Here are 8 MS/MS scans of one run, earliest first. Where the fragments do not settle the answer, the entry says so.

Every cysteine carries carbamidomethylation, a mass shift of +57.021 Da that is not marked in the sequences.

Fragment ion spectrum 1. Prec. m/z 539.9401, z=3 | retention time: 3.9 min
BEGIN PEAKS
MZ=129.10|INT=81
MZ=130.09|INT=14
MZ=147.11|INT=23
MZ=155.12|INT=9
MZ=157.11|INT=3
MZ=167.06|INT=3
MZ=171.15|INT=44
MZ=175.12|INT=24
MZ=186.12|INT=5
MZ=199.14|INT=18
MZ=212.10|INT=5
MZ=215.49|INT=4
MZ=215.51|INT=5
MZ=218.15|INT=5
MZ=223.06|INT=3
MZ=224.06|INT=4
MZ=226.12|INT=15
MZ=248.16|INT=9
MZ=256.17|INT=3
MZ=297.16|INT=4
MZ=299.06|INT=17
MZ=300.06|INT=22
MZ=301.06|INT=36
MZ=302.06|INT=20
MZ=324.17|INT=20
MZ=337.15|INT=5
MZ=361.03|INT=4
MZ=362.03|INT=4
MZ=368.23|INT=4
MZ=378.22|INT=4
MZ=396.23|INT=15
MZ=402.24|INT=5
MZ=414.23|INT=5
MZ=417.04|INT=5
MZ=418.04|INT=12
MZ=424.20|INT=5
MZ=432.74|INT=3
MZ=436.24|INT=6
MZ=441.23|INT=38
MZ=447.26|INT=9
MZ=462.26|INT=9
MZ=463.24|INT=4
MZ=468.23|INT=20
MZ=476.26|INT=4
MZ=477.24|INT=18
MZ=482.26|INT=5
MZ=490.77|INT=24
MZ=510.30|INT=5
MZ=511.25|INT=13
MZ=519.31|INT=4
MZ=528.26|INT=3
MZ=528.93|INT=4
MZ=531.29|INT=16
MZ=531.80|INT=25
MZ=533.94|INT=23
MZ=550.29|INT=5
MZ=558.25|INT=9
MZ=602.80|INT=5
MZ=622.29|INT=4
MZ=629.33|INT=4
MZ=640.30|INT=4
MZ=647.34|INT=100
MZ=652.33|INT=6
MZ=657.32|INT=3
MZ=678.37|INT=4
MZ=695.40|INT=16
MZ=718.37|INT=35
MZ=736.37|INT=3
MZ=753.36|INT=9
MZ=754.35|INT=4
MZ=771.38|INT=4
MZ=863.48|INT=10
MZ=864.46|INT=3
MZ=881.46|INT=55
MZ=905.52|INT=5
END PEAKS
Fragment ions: y1 +K 147.11, y2 +T 248.16, y4 +ST 436.24, y5 +N 550.29, y6 +P 647.34, y6²⁺ 324.17, y7 +A 718.37, y11²⁺ 602.80, y12²⁺ +V 652.33, b4 414.23, b14²⁺ 736.37, y1-H2O 129.10, y1-NH3 130.09, y6-H2O 629.33, b3-H2O 297.16, b4-H2O 396.23, b5-H2O 511.25, b6-H2O 640.30, b7-H2O 754.35, b9-H2O²⁺ 477.24, precursor-H2O³⁺ 533.94
Matches:
1) EGKVDENKAPNSTTK | 0.99
Error: -1.3 ppm
Explained intensity: 40%
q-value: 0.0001

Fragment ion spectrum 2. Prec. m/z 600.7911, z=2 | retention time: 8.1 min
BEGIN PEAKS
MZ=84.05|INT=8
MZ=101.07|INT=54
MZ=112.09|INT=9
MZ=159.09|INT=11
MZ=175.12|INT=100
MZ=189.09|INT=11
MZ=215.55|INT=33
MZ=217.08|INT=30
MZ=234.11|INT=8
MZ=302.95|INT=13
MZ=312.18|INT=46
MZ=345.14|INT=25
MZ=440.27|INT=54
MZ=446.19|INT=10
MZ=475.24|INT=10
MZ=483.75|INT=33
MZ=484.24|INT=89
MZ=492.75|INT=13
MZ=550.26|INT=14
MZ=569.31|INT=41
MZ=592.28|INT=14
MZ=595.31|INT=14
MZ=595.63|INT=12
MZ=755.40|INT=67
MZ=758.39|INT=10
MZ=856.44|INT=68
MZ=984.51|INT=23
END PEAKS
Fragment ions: y1 +R 175.12, y2 +H 312.18, y3 +K 440.27, y4 +E 569.31, y5 +W 755.40, y6 +T 856.44, y7 +Q 984.51, y7²⁺ 492.75, y8²⁺ +D 550.26, b2 +TD 217.08, b3 +Q 345.14, b4 +T 446.19, y7-H2O²⁺ 483.75, y7-NH3²⁺ 484.24, a2 189.09, precursor-NH3²⁺ 592.28, immonium E-H2O 84.05, immonium Q 101.07, immonium R-NH3 112.09, immonium W 159.09
Matches:
1) TDQTWEKHR | 0.99
Error: -0.6 ppm
Explained intensity: 88%
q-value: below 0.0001

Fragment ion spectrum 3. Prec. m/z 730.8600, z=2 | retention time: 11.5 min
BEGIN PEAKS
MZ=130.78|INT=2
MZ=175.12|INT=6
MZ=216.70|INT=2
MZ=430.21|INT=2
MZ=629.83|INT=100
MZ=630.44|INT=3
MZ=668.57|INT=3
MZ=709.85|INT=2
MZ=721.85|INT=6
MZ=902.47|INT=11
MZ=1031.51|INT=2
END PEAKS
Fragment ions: y1 +R 175.12, y9 902.47, y10 +E 1031.51, y12²⁺ +AR 629.83, b4 430.21, precursor-H2O²⁺ 721.85
Matches:
1) SDAREPAQVSSTGR | 0.90
Error: +2.7 ppm
Explained intensity: 92%
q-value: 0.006

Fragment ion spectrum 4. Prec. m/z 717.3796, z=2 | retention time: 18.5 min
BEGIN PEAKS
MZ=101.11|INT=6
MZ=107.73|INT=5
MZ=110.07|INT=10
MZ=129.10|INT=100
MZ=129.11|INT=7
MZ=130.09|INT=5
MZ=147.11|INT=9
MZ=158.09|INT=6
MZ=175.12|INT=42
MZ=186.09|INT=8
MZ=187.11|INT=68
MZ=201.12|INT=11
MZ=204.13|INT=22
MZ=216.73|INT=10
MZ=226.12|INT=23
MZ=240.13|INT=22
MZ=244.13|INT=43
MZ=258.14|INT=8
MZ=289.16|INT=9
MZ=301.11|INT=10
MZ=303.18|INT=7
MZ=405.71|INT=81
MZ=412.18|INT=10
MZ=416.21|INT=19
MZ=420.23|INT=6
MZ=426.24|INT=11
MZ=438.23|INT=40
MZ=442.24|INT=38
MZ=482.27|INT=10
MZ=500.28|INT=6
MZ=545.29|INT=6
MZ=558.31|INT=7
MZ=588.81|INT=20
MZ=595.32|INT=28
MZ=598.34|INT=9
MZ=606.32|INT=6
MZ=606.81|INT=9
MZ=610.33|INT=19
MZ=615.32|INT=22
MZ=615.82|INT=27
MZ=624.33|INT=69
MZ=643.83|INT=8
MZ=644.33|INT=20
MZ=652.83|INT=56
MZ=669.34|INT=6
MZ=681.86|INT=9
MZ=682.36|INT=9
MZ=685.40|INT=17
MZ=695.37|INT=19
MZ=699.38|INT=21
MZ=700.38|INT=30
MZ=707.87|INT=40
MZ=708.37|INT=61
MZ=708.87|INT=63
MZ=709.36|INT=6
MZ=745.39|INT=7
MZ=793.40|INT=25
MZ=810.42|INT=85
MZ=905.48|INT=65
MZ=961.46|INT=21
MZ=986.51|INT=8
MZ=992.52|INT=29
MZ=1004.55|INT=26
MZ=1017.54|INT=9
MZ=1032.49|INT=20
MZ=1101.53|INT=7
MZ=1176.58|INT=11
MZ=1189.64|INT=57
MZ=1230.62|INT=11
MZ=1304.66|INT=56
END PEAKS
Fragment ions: y2 +PA 187.11, y3 +A 258.14, y5 +PA 426.24, y7 +PT 624.33, y10 +RPD 992.52, b4 442.24, b5 +R 598.34, b7 +PD 810.42, b7²⁺ 405.71, b11²⁺ 588.81, y3-H2O 240.13, b7-NH3 793.40, b12-NH3 1230.62, b12-H2O²⁺ 615.32, b12-NH3²⁺ 615.82, precursor-H2O²⁺ 708.37, precursor-NH3²⁺ 708.87, int(PTPAA) 438.23, immonium R 129.11
Matches:
1) VRADRPDPTPAAPA | 0.90
Error: +1.7 ppm
Explained intensity: 41%
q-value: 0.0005
Apparently also in the isolation window: KDGQVGYLRPDGK (2+, m/z 716.88): y1 147.11, y2 204.13, b2 244.13, y4 416.21, y6 685.40, y8 905.48, y9 1004.55, y11 1189.64, y12 1304.66

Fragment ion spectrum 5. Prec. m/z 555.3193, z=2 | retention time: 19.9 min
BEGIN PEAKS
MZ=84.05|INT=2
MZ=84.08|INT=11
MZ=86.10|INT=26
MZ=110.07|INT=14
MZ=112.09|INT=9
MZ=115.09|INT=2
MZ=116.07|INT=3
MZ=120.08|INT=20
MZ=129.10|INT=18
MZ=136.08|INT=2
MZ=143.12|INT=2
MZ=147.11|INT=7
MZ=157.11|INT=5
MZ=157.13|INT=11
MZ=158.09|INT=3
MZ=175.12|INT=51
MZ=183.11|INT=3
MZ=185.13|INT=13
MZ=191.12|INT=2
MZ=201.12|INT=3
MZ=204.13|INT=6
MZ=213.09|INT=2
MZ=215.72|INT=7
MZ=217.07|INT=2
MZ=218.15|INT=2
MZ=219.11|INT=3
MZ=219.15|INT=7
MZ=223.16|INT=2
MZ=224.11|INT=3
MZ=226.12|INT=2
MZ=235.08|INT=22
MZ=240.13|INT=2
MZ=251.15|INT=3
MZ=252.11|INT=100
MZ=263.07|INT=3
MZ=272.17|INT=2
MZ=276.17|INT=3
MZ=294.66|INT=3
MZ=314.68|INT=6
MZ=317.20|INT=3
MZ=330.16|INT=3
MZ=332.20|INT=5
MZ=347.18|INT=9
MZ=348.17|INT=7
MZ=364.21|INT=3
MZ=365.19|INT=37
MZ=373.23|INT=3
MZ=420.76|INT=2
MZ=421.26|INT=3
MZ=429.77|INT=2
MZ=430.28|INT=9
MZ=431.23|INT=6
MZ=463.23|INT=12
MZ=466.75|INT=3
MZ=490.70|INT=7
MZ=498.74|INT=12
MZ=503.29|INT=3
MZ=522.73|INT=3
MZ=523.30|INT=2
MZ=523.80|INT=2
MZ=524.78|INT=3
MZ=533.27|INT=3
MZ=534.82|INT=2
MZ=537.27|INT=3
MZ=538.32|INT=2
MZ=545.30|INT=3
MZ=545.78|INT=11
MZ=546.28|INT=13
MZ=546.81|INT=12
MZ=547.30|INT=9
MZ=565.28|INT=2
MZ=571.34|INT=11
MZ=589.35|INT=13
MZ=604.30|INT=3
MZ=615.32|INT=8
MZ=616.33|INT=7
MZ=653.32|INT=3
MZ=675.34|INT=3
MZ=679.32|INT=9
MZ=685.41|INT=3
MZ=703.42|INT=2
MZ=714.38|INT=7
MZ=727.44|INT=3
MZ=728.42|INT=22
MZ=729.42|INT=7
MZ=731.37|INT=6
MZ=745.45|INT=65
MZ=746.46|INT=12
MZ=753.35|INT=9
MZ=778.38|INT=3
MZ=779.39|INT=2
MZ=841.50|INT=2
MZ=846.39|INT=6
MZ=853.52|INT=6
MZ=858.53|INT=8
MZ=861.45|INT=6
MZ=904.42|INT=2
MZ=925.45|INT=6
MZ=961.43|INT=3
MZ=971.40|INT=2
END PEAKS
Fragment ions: y1 +R 175.12, y6 745.45, y6²⁺ 373.23, y7 +I 858.53, y7²⁺ 429.77, b2 +NH 252.11, b3 +I 365.19, y1-H2O 157.11, y1-NH3 158.09, y6-NH3 728.42, y7-NH3 841.50, y7-NH3²⁺ 421.26, b2-NH3 235.08, b3-H2O 347.18, b3-NH3 348.17, a2 224.11, precursor-NH3²⁺ 546.81, int(AF-CO) 191.12, int(AF) 219.11, int(HI-CO) 223.16, int(HI) 251.15, int(PAFVR) 571.34, immonium L/I 86.10, immonium H 110.07, immonium R-NH3 112.09, immonium F 120.08
Matches:
1) NHIPAFVRR | 0.80
2) something unlisted | 0.20
Apparently also in the isolation window: RPGETPDPAAAATQER (3+, m/z 556.27): y4 533.27, y5 604.30, y6 675.34, b7 753.35

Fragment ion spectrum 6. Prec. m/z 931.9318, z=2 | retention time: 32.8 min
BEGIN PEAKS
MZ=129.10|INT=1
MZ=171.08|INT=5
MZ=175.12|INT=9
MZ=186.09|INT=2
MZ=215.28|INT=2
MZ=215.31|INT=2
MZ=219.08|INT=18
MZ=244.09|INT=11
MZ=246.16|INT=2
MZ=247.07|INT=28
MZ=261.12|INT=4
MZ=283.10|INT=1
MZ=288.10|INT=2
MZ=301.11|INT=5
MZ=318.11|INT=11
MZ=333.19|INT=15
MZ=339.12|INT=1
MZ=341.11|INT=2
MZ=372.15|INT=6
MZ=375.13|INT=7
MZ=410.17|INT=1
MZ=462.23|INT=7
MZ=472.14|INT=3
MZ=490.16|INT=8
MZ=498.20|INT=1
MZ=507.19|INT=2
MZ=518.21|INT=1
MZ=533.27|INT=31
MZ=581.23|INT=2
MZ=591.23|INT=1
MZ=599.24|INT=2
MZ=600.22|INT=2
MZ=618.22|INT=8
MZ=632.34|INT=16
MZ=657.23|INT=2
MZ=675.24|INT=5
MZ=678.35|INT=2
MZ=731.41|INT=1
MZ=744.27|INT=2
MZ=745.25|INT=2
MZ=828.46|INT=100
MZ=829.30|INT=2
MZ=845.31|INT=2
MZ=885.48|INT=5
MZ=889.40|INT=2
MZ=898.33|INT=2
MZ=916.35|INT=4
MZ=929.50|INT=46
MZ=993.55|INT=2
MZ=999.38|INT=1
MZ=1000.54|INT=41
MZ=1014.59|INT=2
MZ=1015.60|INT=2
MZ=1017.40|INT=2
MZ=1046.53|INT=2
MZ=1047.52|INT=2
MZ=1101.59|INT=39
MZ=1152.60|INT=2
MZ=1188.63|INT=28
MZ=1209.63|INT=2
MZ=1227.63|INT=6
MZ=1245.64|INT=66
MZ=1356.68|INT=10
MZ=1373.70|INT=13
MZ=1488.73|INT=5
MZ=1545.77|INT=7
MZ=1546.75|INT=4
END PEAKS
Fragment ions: y1 +R 175.12, y2 +A 246.16, y3 +S 333.19, y4 +E 462.23, y5 +A 533.27, y6 +V 632.34, y7 +V 731.41, y8 +P 828.46, y9 +T 929.50, y10 +A 1000.54, y11 +T 1101.59, y12 +S 1188.63, y13 +G 1245.64, y14 +Q 1373.70, y15 +D 1488.73, b2 +DM 247.07, b3 +A 318.11, b4 +G 375.13, b5 +D 490.16, b6 +Q 618.22, b7 +G 675.24, y13-H2O 1227.63, y14-NH3 1356.68, y14-H2O²⁺ 678.35, b7-H2O 657.23, b8-NH3 745.25, b9-H2O 845.31, b10-H2O 916.35, b11-H2O 1017.40, a2 219.08, int(QG) 186.09, int(DQ) 244.09, int(GDQ) 301.11, int(AGDQ) 372.15
Matches:
1) DMAGDQGSTATPVVAESAR | 0.99
Error: +0.8 ppm
Explained intensity: 88%
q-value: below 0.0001

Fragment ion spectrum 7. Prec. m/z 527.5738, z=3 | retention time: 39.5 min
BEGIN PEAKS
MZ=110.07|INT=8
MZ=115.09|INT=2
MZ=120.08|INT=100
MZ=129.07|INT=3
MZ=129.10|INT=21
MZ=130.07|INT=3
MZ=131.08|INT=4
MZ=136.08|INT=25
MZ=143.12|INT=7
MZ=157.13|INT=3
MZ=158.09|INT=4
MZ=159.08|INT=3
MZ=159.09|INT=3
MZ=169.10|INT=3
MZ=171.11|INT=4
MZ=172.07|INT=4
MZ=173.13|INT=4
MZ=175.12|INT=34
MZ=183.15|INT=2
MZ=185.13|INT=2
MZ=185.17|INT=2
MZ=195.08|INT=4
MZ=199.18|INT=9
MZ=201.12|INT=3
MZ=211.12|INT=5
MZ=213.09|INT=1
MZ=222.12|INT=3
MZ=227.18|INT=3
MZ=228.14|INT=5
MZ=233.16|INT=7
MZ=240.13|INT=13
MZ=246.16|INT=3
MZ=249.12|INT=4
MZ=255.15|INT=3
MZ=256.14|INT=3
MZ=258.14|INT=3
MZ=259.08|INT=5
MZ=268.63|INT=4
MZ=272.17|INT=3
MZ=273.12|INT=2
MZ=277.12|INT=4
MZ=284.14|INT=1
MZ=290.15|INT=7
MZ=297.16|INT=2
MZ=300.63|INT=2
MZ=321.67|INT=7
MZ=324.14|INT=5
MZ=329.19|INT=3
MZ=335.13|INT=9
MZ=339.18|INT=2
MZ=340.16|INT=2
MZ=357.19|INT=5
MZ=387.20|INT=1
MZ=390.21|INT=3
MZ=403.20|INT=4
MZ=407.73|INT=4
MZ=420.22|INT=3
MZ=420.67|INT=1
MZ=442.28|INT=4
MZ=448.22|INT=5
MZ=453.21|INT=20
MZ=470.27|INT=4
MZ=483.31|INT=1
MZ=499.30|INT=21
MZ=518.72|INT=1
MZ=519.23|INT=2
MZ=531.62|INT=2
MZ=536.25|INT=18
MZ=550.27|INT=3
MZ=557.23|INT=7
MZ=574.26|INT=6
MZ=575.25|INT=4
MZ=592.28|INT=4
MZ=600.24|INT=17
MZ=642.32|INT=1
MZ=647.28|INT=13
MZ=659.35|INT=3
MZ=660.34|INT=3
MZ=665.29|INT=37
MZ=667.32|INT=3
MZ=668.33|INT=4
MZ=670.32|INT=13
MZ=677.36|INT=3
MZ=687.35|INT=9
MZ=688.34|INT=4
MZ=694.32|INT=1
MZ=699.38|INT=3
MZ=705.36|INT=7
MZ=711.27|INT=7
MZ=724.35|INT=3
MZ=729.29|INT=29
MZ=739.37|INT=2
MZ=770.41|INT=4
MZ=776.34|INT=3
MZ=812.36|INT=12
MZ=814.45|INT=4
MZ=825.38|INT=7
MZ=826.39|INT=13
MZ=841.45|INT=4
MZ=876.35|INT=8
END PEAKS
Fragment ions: y1 +R 175.12, y2 +D 290.15, y3 +Y 453.21, y4 +M[Oxidation] 600.24, y4²⁺ 300.63, y5 +E 729.29, y6 +F 876.35, b2 +EK 258.14, b6 705.36, y1-NH3 158.09, y2-NH3 273.12, y4-CH4SO 536.25, y4-CH4SO²⁺ 268.63, y5-CH4SO 665.29, y5-H2O 711.27, y6-CH4SO 812.36, b2-H2O 240.13, b3-H2O 403.20, b5-H2O 574.26, b6-H2O 687.35, b6-NH3 688.34, a6 677.36, int(GN) 172.07, int(FE-CO) 249.12, int(FE) 277.12, int(YGN) 335.13, int(YGNL) 448.22, immonium F 120.08, immonium Y 136.08
Matches:
1) EKYGNLFEM[Oxidation]YDR | 0.99
Error: +1.2 ppm
Explained intensity: 57%
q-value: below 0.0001

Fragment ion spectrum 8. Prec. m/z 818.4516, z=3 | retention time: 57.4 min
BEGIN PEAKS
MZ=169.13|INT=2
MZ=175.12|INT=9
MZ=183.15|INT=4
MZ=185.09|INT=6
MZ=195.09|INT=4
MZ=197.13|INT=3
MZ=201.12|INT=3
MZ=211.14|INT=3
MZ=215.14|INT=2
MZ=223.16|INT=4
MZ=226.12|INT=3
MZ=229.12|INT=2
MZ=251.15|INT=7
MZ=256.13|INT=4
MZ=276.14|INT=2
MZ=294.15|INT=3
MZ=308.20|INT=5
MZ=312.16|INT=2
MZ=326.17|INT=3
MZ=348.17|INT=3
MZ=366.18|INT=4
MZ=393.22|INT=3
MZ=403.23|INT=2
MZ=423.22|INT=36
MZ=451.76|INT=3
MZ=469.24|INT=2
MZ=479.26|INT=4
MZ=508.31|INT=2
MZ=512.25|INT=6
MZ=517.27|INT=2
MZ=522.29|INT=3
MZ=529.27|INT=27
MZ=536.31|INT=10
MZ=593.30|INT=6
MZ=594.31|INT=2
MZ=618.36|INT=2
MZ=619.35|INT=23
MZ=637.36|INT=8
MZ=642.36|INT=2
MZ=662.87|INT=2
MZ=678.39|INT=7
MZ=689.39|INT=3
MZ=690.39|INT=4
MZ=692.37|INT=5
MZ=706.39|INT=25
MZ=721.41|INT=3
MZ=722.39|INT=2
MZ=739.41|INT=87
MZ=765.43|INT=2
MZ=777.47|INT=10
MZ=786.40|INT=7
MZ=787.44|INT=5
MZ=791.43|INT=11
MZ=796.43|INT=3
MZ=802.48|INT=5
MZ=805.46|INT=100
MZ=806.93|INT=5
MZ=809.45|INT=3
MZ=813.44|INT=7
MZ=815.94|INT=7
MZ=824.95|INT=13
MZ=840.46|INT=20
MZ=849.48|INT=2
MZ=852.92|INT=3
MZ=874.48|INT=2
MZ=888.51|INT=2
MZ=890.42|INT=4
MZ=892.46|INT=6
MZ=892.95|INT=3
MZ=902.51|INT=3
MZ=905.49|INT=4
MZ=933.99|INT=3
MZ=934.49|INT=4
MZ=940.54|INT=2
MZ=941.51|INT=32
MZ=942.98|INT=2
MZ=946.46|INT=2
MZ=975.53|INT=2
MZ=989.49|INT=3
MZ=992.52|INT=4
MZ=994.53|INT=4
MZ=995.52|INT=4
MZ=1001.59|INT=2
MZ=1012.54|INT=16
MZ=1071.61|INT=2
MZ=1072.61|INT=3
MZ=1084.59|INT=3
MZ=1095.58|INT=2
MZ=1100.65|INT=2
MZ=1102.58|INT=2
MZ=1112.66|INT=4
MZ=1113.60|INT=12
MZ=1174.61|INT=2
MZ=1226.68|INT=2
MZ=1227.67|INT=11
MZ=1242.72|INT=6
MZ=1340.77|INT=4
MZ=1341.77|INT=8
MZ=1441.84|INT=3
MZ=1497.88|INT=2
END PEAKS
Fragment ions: y1 +R 175.12, y5 529.27, y6 +I 642.36, y7 +P 739.41, y8 +T 840.46, y9 +T 941.51, y10 +A 1012.54, y11 +T 1113.60, y12 +L 1226.68, y16²⁺ 824.95, y17²⁺ +V 874.48, b2 +HL 251.15, b3 +D 366.18, b4 +L 479.26, b6 +GG 593.30, b7 +I 706.39, b8 +V 805.46, b8²⁺ 403.23, b9 +P 902.51, b9²⁺ 451.76, b12 +PLD 1227.67, b13 +L 1340.77, b14²⁺ +T 721.41, y5-NH3 512.25, y7-NH3 722.39, y10-H2O 994.53, y10-NH3 995.52, y11-H2O 1095.58, y16-H2O²⁺ 815.94, b3-H2O 348.17, a2 223.16, a7 678.39, a8 777.47, int(VP-CO) 169.13, int(PL-CO) 183.15, int(VP) 197.13, int(LD-CO) 201.12, int(PL) 211.14, int(LT) 215.14, int(PGA) 226.12, int(LD) 229.12, int(PPL) 308.20, int(PLD) 326.17, int(PPLD) 423.22, int(PPLDL) 536.31, int(PPLDLT) 637.36
Matches:
1) HLDLGGIVPPLDLTATTPIPGAER | 0.99
Error: +0.2 ppm
Explained intensity: 72%
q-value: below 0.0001

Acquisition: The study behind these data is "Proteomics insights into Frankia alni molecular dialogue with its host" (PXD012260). Sample source (organism): Frankia alni ACN14a. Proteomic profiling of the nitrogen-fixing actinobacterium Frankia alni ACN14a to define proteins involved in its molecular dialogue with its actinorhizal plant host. Proteins briefly run into SDS-PAGE, excised as a single band, trypsin-digested; peptides analysed by nanoLC-MS/MS on a Q Exactive HF. Protein digestion was performed with trypsin.